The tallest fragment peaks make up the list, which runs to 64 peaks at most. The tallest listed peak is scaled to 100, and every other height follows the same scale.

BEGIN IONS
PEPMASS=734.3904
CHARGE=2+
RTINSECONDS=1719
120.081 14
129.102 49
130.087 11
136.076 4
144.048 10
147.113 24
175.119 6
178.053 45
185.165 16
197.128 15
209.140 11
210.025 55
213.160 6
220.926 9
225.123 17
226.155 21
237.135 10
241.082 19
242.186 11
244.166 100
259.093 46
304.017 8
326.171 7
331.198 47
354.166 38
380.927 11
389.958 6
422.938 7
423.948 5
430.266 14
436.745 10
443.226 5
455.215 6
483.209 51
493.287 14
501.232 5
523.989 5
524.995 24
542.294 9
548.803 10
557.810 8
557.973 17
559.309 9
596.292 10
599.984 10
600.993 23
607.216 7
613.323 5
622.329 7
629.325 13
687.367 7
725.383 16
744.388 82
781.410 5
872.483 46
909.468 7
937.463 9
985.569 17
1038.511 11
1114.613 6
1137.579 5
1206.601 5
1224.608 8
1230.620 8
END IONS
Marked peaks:
147.113	y1+
244.166	y2+
331.198	y3+
430.266	y4+
559.309	y5+
687.367	y6+
744.388	y7+
872.483	y8+
436.745	y8++
985.569	y9+
493.287	y9++
1114.613	y10+
557.810	y10++
622.329	y11++
225.123	b2+
354.166	b3+
483.209	b4+
596.292	b5+
781.410	b7+
909.468	b8+
1038.511	b9+
1137.579	b10+
1224.608	b11+
129.102	y1-H2O+
130.087	y1-NH3+
226.155	y2-H2O+
548.803	y10-H2O++
613.323	y11-H2O++
1206.601	b11-H2O+
197.128	a2+
326.171	a3+
455.215	a4+
725.383	precursor-H2O++
241.082	internal EE-H2O
242.186	internal LK
259.093	internal EE
443.226	internal KGQE
Putative peptide: [Gln->pyro-Glu]-QIEELKGQEVSPK [near certain]
Modified residues: cyclisation to pyroglutamate on the N-terminus | Molecular formula: C64H106N16O23 | Calculated mass: 1466.7617 Da | Precursor error: +3.1 ppm | Intensity explained: 69% | Organism: Homo sapiens | Observed mass: 1466.766 Da

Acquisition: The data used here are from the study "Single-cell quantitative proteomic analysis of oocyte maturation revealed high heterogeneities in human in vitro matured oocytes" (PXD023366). The analysed material came from Homo sapiens. Single-cell label-free proteomics compared human oocytes at the germinal vesicle (immature) stage with metaphase II oocytes matured in vitro or in vivo, to describe protein changes during maturation and heterogeneity of in vitro matured oocytes. Several oocytes were often taken from the same donor. Protein digestion was performed with trypsin. Fragmentation was carried out by HCD, with Q Exactive HF as the instrument.